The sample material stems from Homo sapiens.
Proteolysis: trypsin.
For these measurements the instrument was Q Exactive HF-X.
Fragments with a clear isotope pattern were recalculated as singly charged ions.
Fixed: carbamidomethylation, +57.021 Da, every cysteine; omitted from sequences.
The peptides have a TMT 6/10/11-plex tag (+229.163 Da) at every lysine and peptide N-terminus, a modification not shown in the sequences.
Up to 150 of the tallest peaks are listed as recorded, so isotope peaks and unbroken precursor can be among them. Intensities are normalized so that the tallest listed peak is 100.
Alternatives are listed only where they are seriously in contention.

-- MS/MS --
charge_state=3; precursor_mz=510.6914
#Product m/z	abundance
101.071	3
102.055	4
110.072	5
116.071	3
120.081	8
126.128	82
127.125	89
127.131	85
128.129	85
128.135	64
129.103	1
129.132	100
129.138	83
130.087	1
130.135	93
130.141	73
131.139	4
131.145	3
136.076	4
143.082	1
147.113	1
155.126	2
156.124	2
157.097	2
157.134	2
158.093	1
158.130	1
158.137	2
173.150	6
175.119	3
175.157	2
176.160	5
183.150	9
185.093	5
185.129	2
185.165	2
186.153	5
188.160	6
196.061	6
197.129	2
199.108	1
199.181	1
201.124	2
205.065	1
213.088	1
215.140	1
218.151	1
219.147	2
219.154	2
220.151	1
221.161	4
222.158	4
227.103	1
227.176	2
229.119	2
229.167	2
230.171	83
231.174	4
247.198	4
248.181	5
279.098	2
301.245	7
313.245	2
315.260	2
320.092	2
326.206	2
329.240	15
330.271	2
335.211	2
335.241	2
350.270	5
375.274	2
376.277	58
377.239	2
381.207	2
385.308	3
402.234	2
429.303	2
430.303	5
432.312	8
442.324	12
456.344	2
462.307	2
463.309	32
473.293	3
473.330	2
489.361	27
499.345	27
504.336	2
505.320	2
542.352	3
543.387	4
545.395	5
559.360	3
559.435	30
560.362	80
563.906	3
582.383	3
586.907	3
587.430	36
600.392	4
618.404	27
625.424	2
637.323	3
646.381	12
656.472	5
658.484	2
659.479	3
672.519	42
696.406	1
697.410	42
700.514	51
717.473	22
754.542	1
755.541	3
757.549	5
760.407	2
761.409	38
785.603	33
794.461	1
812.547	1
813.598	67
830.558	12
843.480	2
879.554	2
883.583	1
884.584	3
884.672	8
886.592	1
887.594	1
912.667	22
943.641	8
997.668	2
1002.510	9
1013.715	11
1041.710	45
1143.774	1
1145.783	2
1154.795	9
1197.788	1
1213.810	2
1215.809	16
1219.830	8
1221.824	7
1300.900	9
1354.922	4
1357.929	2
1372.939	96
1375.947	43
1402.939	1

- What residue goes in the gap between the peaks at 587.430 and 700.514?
  The gap amounts to 113.084; the matching residue is leucine or isoleucine (L/I) at residue mass 113.084.

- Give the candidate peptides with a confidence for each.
  KLLVELK
Est. probability: 0.99

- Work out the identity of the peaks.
  y1 376.28
y2 489.36
y3 618.40
y4 717.47
y5 830.56
y6 943.64
b1 587.43
b2 700.51
b3 813.60
b4 912.67
b5 1041.71
b6 1154.80
y3-18 600.39
y5-18 812.55
a1 559.44
a2 672.52
a3 785.60
a4 884.67
a5 1013.72
internal LL-28 199.18
internal VE-28 201.12
internal LL 227.18
internal VE 229.12
Imm-E 102.06
intact tag 230.17
reporter 126.13
reporter 127.13
reporter 127.13
reporter 128.13
reporter 128.14
reporter 129.13
reporter 129.14
reporter 130.14
reporter 130.14
reporter 131.14
reporter 131.15
intact tag 13C 231.17

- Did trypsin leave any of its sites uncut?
  1: after K1.

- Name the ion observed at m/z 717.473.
  m/z 717.473 = y4; the last 4 residues (VELK), charge 1+.

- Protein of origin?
  Structural maintenance of chromosomes flexible hinge domain-containing protein 1 (SMCHD1, A6NHR9), residues 743 to 749.

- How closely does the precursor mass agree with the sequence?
  Calc. m/z 510.6914, error -0.1 ppm.